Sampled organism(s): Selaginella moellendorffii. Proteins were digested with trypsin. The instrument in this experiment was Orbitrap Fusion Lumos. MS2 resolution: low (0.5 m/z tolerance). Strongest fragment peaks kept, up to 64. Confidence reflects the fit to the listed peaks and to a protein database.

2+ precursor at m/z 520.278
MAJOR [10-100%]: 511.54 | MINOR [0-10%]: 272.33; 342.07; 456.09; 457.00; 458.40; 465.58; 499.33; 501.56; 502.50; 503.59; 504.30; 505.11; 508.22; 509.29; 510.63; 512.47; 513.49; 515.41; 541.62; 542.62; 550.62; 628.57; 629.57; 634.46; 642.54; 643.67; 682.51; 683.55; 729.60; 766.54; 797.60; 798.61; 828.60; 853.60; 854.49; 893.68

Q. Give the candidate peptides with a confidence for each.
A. EIDYMLKK
Confidence: strong
Close rivals: -

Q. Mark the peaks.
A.
682.51	y5
797.60	y6
456.09	y7^2
511.54	prec-H2O^2
683.55	y5 M+1
798.61	y6 M+1

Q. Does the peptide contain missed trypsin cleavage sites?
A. n = 1; after K7.

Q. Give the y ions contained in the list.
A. y5, y6 and y7.